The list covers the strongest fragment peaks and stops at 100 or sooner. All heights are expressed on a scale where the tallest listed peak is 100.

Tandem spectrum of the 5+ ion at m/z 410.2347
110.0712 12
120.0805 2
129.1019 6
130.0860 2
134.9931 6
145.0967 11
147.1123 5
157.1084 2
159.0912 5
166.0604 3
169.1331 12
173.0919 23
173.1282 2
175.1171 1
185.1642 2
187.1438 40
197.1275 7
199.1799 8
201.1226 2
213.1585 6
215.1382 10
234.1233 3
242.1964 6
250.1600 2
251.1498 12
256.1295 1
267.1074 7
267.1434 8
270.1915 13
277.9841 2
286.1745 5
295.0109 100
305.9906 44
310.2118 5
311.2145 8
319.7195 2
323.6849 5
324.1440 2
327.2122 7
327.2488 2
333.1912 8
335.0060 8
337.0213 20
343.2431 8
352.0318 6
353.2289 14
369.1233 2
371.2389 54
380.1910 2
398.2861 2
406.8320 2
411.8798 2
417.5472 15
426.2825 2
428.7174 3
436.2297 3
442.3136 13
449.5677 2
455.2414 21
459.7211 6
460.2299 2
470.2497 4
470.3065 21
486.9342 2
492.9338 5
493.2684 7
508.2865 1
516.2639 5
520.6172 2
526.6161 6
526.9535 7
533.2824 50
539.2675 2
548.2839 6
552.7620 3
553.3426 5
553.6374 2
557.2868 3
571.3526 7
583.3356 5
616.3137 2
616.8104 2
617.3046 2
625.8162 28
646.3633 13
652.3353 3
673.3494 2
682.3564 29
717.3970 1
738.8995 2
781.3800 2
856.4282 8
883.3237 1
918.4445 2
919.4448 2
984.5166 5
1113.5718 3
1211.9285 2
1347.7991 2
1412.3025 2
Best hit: RITVTIIHEKGSELHWK (0.99)
PTMs: none
Chemical formula: C93H151N27O25
Theoretical neutral mass: 2046.1374 Da
Error: -0.2 ppm
Share of listed intensity explained: 42%
Bonds covered: 14 of 16
Taxon: Homo sapiens
Neutral mass: 2046.137 Da
Order taken from the database: R1-I2, S12-E13
Ions assigned: 371.24 b_3, 682.36 y_11 2+, 625.82 y_10 2+, 455.24 y_11 3+, 470.31 b_4, 417.55 y_10 3+, 353.23 b_3-H2O, 270.19 b_2, 442.31 a_4, 110.07 H immonium, 343.24 a_3, 333.19 y_2, 267.14 y_6 3+, 856.43 y_7, 526.95 y_13 3+ 13C, 571.35 b_5, 493.27 y_12 3+ 13C, 548.28 y_9-H2O 2+, 526.62 y_13 3+, 242.20 a_2, 129.10 y_1-H2O, 984.52 y_8, 492.93 y_12 3+, 159.09 W immonium, 553.34 b_5-H2O, 147.11 y_1, 583.34 y_4, 470.25 y_3, 1113.57 y_9, 428.72 y_7 2+, 557.29 y_9 2+, 380.19 internal-IHE, 616.81 y_10-H2O 2+, 673.35 y_11-H2O 2+, 738.90 y_12 2+, 617.30 y_10-NH3 2+, 406.83 prec-NH3 5+, 130.09 y_1-NH3, 508.29 internal-IHEK

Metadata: Biological source: Homo sapiens. Digestion protease: trypsin. Fragmentation | HCD.